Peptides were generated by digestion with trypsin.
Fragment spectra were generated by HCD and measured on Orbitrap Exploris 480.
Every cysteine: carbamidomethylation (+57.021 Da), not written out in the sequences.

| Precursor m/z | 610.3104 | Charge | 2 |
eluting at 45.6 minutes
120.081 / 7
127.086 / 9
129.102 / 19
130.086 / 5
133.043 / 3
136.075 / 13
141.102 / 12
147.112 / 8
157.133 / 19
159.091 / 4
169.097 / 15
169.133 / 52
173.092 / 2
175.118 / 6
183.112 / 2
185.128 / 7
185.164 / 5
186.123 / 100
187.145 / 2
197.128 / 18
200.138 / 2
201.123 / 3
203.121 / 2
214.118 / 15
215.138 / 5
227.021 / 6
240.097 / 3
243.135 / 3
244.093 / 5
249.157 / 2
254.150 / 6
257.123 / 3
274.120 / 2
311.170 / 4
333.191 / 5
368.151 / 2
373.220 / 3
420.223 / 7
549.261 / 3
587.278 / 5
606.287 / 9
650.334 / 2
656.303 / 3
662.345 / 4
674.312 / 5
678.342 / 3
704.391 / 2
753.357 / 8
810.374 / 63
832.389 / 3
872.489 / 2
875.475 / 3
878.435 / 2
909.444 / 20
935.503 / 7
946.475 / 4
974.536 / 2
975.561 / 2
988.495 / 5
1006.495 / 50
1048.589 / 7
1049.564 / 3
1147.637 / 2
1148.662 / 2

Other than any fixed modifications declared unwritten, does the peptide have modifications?
Modifications to report: none.

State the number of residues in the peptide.
11 amino acid residues.

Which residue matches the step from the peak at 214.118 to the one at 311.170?
They sit 97.052 apart, and that matches proline (P) (residue mass 97.053).

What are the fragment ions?
147.112 y1 +K
333.191 y2 +W
420.223 y3 +S
549.261 y4 +E
606.287 y5 +G
753.357 y6 +F
810.374 y7 +G
909.444 y8 +V
1006.495 y9 +P
214.118 b2 +NV
311.170 b3 +P
129.102 y1-18
130.086 y1-17
988.495 y9-18
186.123 a2
169.133 internal-VP-28
197.128 internal-VP
254.150 internal-PVG
274.120 internal-SW
587.278 internal-PVGFGE
120.081 immonium F
159.091 immonium W

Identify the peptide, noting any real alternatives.
NVPVGFGESWK [99%]

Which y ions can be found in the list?
y1, y2, y3, y4, y5, y6, y7, y8 and y9.